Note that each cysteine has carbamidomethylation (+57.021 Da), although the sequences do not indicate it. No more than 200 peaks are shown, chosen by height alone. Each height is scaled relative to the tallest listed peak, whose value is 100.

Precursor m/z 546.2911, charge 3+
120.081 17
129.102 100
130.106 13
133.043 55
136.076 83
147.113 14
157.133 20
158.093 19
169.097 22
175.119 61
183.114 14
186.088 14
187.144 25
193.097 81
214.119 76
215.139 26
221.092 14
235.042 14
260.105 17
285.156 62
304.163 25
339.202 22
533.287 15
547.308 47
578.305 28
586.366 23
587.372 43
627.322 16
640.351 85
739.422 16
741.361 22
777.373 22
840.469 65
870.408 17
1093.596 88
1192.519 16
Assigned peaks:
y1 +R: 175.119
y5: 640.351
y6 +V: 739.422
y7 +T: 840.469
y10 +PGV: 1093.596
y11^2+ +C: 627.322
b2 +VN: 214.119
b3 +A: 285.156
y1-NH3: 158.093
immonium C(cam): 133.043
Putative IDs:
* VNAVCPGVTVTNLHR [near certain, 99%]
Mods: only the fixed ones
Formula: C69H117N23O21S
Error: -0.0 ppm
Matched intensity: 42%
Backbone bonds with an ion: 8 of 14
From protein: DeHydrogenases, Short chain (CELE_Y47G6A.22, Q8MXS8)
Protein positions: 177-191
Observed mass: 1635.851 Da

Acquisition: The sample is from Caenorhabditis elegans. Conditions of this sample: material: whole animals, neuronal proteins labelled by TurboID; genotype: pkc-1(nj3) loss of function; pan-neuronal TurboID; time: young adult; extract: streptavidin-enriched proteins, total peptides. Protease: trypsin. The instrument in this experiment was Q Exactive HF; ions were fragmented by HCD.